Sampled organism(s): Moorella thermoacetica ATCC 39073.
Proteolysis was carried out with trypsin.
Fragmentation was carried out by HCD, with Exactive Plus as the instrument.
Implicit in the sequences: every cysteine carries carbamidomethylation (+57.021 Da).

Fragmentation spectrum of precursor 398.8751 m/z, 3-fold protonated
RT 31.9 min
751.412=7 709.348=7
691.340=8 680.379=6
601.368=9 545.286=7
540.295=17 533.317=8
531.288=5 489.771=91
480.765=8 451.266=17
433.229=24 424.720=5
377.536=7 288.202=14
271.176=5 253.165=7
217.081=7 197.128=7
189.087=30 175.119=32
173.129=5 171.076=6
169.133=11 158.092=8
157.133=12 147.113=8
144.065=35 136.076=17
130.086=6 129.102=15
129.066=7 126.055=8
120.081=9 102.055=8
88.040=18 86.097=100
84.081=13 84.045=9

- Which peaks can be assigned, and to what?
  86.097 Imm-L/I, 489.771 y7^2, 175.119 y1, 189.087 a2, 433.229 y6^2, 88.040 a1, 540.295 y8^2, 136.076 Imm-Y, 451.266 y3, 288.202 y2, 84.045 Imm-E-18, 691.340 y5-18, 480.765 y7-18^2, 158.092 y1-17, 102.055 Imm-E, 217.081 b2, 709.348 y5, 424.720 y6-17^2, 531.288 y8-18^2, 271.176 y2-17

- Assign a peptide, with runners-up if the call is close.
  1. DTLREEYIR (99%)

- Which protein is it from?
  Histone deacetylase superfamily (Moth_0989, Q2RJT5), residues 335 to 343; the same sequence is also encoded elsewhere (other genes: 1).